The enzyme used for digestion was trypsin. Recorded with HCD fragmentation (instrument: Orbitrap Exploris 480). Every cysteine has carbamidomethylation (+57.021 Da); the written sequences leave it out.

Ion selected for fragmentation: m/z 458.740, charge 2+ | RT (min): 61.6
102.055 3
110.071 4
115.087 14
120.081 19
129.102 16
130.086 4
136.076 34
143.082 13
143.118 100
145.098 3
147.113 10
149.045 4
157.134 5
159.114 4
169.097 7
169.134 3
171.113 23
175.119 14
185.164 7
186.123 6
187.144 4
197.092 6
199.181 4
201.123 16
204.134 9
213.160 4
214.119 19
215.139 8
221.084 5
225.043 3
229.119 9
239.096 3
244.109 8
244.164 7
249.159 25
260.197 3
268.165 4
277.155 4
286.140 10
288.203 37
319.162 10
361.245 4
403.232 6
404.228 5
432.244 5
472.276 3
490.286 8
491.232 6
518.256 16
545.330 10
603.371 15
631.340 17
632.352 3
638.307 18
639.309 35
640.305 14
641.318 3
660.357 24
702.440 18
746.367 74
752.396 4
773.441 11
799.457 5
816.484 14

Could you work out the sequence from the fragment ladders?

The 2+ precursor ion, m/z 458.740, has neutral mass 915.465 Da.

y ladder, read from the C-terminal end, beginning with water plus a proton (19.018):
y1 175.119: +156.101 = R
y2 288.203: +113.084 = L/I
y3 403.232: +115.029 = D
y4 518.256: +115.024 = D
y5 631.340: +113.084 = L/I
y6 746.367: +115.027 = D
Last y -> MH+ (whole peptide): 170.11 = a gap consistent with A + V, or G + L/I

Starting from a proton (1.007), the b series reads from the N-terminus:
b2 171.113: +170.106 = a gap consistent with A + V, or G + L/I
b3 286.140: +115.027 = D

From these steps alone: [170.106]DLDDLR. I and L are not distinguished.

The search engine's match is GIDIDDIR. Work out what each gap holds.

Gap 170.106 -> GI (170.106)
Whole peptide: calculated 915.466 Da, measured 915.465.

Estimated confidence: 99%
Peak identities: [(143.118, "a2+"), (746.367, "y6+"), (288.203, "y2+"), (171.113, "b2+"), (631.340, "y5+"), (518.256, "y4+"), (175.119, "y1+"), (286.140, "b3+"), (403.232, "y3+")]
Looks chimeric with: AAIDLIDGK, 2+, precursor 458.26. Ions: b2+ 143.082, y1+ 147.113, y2+ 204.134, y3+ 319.162, y4+ 432.244, y5+ 545.330, y6+ 660.357, y7+ 773.441